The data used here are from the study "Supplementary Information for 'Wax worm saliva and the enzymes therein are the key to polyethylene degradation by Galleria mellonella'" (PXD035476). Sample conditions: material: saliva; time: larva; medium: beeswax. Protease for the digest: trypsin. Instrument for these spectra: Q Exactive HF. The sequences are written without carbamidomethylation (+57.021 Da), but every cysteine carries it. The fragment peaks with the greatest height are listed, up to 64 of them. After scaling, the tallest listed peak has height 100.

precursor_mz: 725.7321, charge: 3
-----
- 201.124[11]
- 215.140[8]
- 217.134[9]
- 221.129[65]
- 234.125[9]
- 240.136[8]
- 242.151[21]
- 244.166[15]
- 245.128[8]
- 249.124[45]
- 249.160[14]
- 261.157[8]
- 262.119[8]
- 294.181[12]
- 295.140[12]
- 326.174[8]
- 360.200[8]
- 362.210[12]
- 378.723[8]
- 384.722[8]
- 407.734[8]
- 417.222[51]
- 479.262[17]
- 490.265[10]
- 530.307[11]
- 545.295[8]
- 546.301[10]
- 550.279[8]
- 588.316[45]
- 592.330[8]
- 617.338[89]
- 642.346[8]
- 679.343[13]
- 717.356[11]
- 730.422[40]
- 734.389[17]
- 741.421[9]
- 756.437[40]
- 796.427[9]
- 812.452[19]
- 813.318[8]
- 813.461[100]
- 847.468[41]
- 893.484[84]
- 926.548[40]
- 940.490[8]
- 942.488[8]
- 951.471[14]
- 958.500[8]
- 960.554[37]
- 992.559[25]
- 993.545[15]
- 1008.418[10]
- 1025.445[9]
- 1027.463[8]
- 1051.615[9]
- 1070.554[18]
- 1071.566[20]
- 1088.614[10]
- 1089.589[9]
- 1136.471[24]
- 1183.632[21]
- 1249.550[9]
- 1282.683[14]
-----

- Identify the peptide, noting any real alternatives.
  SKELSPVAEQ[Deamidated]LVYLSLGNAR
Confidence in the match: 90%
Also possible: none found

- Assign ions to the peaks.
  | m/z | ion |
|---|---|
| 360.200 | y3 |
| 417.222 | y4 |
| 530.307 | y5 |
| 617.338 | y6 |
| 730.422 | y7 |
| 893.484 | y8 |
| 992.559 | y9 |
| 545.295 | b5 |
| 642.346 | b6 |
| 741.421 | b7 |
| 812.452 | b8 |
| 1183.632 | b11 |
| 1282.683 | b12 |
| 1088.614 | y10-NH3 |
| 362.210 | b7-H2O++ |

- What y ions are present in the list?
  y3, y4, y5, y6, y7, y8 and y9.